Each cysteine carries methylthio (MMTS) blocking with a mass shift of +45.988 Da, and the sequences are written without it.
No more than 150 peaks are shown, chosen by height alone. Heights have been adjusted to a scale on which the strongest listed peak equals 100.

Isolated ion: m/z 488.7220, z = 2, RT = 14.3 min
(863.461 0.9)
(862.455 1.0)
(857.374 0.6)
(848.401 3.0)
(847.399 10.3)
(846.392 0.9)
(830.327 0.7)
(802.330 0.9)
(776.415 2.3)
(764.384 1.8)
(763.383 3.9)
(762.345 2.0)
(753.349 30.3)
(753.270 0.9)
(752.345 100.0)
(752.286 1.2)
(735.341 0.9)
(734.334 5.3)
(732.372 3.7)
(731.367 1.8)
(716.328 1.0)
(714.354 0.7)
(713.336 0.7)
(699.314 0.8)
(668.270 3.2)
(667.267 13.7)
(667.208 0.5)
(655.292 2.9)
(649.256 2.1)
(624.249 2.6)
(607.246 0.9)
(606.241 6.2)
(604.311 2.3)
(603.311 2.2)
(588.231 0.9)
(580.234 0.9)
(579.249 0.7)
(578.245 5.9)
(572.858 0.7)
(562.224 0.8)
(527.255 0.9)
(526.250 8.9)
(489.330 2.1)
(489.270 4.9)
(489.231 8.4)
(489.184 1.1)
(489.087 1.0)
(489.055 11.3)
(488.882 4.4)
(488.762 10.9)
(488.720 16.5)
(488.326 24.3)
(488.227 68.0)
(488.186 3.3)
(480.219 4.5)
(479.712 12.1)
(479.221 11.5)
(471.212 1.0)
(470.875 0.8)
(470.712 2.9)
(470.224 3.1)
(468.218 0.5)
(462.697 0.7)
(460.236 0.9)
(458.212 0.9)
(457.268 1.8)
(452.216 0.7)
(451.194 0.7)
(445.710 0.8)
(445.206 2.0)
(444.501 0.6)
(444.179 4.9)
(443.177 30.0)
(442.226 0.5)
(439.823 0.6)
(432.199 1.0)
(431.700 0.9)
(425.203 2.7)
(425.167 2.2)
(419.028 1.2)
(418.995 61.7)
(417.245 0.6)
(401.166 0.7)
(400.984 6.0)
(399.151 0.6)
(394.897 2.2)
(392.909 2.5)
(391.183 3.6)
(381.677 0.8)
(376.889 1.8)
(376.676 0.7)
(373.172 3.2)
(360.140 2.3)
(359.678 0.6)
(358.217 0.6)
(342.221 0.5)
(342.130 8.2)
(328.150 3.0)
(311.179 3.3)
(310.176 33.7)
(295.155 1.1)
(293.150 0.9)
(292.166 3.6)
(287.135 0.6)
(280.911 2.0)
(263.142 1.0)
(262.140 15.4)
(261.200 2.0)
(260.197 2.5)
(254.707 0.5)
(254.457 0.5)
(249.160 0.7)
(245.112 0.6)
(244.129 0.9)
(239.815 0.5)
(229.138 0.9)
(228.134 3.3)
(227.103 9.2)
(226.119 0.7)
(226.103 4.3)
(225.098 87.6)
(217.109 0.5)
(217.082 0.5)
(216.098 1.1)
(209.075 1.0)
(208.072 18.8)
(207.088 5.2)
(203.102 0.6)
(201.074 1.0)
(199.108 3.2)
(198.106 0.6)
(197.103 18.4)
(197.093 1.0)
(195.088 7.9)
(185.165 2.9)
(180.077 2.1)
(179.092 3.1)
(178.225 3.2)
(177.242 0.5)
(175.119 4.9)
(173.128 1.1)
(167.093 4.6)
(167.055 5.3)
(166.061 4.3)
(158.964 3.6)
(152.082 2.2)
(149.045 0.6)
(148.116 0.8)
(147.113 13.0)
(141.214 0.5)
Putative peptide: SHPETDYK
Probability correct: 99%
Modified residues: none | Calculated mass: 975.4298 Da | Precursor mass error: -0.3 ppm | Cleavages seen: 7 of 7 | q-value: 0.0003 | Organism: Mus musculus | Observed mass: 975.429 Da | Termini: one end was not made by the enzyme
Fragment matches: y1 at 147.11, y1 isotope at 148.12, a2 at 197.10, a2 isotope at 198.11, int(PE-CO) at 199.11, b2-H2O at 207.09, int(TD) at 217.08, b2 at 225.10, b2 isotope at 226.10, int(PE) at 227.10, y2-H2O at 292.17, y2-NH3 at 293.15, y2 at 310.18, y2 isotope at 311.18, y5^2 at 328.15, y6^2 at 376.68, y3 at 425.20, int(PETD) at 443.18, int(PETD) isotope at 444.18, y7^2 at 445.21, y7^2 isotope at 445.71, b4 at 451.19, p-H2O^2 at 479.71, p^2 at 488.72, y4 at 526.25, y4 isotope at 527.26, int(PETDY) at 606.24, int(PETDY) isotope at 607.25, b6-H2O at 649.26, y5 at 655.29, b6 at 667.27, b6 isotope at 668.27, y6-H2O at 734.33, y6-H2O isotope at 735.34, y6 at 752.35, y6 isotope at 753.35, a7 at 802.33, b7 at 830.33

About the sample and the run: Sample source (organism): Mus musculus. Sample details: strain: TSGFP trophoblast stem cell line; material: trophoblast stem cells; genotype: Tbl1x-3xFlag overexpression; treatment: PD0325901; dose: 3 µM; extract: anti-FLAG co-immunoprecipitation of nuclear extract, on-bead digest; method: Orbitrap Fusion Lumos. Digest: trypsin. Precursors were fragmented using HCD.